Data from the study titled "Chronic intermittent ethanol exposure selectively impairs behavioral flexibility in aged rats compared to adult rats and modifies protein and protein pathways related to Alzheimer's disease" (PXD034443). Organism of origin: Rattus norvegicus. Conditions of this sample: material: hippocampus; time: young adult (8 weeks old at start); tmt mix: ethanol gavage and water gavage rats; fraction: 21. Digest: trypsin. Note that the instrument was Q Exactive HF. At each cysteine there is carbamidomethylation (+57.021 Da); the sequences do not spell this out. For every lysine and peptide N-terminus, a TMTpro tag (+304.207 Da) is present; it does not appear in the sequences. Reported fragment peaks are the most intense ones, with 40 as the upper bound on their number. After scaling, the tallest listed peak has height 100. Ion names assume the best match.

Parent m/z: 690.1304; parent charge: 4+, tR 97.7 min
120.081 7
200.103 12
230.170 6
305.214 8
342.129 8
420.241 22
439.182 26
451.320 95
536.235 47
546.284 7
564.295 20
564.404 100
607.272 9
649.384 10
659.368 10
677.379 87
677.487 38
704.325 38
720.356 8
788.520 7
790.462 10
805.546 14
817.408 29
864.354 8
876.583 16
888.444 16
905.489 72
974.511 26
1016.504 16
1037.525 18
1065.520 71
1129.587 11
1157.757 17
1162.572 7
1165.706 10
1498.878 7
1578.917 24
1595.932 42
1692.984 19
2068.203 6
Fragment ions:
* 451.32 = y1 +K
* 564.40 = y2 +L
* 677.49 = y3 +L
* 805.55 = y4 +Q
* 876.58 = y5 +A
* 1157.76 = y8 +PAI
* 1498.88 = y11 +PED
* 1595.93 = y12 +P
* 1692.98 = y13 +P
* 420.24 = b1 +N(+0.98)
* 564.30 = b3 +GS
* 677.38 = b4 +L
* 790.46 = b5 +L
* 905.49 = b6 +D
* 1065.52 = b7 +C
* 1162.57 = b8 +P
* 788.52 = y4-NH3
* 1578.92 = y12-NH3
* 546.28 = b3-H2O
* 659.37 = b4-H2O
* 649.38 = a4
* 1037.53 = a7
* 200.10 = int(AQ)
* 342.13 = int(PED)
* 439.18 = int(PPED)
* 536.24 = int(PPPED)
* 607.27 = int(PPEDPA)
* 305.21 = cleaved tag
Peptide matches:
- N(+0.98)GSLLDCPPPEDPAIAQLLK - high
Mods: deamidation on N1
Matched intensity: 82%
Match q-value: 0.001
Protein match: Phosphoinositide 3-kinase regulatory subunit 4 (Pik3r4, P0C0R5)
Taxon: Rattus norvegicus
Neutral mass: 2756.492 Da
Order taken from the database: G2-S3, P10-D12, P13-I15